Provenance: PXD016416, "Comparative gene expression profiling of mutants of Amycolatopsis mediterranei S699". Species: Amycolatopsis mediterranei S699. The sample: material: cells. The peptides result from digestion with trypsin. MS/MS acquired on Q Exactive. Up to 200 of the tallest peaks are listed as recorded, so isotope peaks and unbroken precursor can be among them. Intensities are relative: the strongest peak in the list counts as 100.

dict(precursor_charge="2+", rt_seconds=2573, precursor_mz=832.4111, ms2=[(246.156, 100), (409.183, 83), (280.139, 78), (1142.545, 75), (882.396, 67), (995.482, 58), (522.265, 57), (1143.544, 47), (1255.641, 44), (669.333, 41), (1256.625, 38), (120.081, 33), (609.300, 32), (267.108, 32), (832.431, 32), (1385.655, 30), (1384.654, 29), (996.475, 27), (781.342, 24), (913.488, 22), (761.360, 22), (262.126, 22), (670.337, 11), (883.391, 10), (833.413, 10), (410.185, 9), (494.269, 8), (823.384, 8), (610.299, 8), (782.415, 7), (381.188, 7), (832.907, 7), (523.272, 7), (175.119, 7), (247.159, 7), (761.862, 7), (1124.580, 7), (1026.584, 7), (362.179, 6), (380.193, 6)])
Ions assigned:
175.119 → y_1
246.156 → y_2
609.300 → y_5
781.342 → y_7
882.396 → y_8
995.482 → y_9
1142.545 → y_10
1255.641 → y_11
1384.654 → y_12
761.360 → y_13(2+)
280.139 → b_3
409.183 → b_4
522.265 → b_5
669.333 → b_6
782.415 → b_7
262.126 → b_3-H2O
381.188 → a_4
494.269 → a_5
267.108 → internal HE
362.179 → internal HEL-H2O
380.193 → internal HEL
120.081 → F immonium
247.159 → y_2+i
410.185 → b_4+i
523.272 → b_5+i
610.299 → y_5+i
670.337 → b_6+i
761.862 → y_13(2+)+i
883.391 → y_8+i
1143.544 → y_10+i
1385.655 → y_12+i
Peptide: AAHELFLTGDTFDAR - 0.99
Modifications: none
Molecular formula: C74H110N20O24
Theoretical neutral mass: 1662.8002 Da
Mass error: +4.5 ppm
Matched intensity: 86%
Bonds covered: 10 of 14
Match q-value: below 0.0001
Species: Amycolatopsis mediterranei